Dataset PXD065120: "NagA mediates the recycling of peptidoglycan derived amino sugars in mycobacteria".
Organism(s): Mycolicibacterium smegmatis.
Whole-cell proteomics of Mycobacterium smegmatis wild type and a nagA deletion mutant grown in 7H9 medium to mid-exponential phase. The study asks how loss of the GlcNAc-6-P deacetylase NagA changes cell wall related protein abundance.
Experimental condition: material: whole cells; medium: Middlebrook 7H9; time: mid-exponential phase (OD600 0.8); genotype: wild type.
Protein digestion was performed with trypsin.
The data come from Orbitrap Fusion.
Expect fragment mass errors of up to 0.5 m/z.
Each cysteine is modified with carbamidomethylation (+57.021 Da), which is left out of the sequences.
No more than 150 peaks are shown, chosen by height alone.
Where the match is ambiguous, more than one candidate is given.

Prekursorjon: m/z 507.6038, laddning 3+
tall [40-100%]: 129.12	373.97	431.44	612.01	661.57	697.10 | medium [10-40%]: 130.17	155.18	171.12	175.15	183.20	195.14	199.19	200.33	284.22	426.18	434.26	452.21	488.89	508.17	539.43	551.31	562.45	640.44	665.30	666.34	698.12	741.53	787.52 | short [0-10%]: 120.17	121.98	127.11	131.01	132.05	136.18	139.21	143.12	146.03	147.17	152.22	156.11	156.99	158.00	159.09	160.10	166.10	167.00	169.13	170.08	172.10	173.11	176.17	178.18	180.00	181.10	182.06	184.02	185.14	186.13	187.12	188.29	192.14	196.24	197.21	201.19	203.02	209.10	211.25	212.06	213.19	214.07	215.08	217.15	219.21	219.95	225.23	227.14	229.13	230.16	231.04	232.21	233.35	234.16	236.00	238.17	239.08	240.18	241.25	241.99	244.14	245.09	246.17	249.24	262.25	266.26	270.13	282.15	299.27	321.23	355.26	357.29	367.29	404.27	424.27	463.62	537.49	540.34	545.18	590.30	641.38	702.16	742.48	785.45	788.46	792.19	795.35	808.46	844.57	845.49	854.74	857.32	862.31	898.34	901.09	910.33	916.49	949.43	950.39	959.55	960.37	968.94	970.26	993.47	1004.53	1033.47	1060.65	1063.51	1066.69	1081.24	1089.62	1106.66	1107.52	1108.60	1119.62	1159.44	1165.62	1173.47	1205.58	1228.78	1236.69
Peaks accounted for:
- imm W, 159.09
- y1, 175.15
- b2-NH3, 183.20
- y2, 246.17
- b3, 299.27
- y6++, 373.97
- y4, 404.27
- b11+++, 426.18
- y7++, 431.44
- y8++, 488.89
- y9++, 562.45
- y5, 590.30
- y10++, 612.01
- y11++, 661.57
- b12-NH3++ or b12-H2O++, 665.30
- y12++, 697.10
Peptide matches:
- KAVVFDDRWASAR, secure, 99%
Formula: C68H105N21O19; Theoretical neutral mass: 1519.7896 Da; Error: +0.0 ppm; Protein: Fatty acid synthase (MSMEI_4637, I7GCU8); Organism: Mycolicibacterium smegmatis; Order not fixed by the main ion series: A10-S11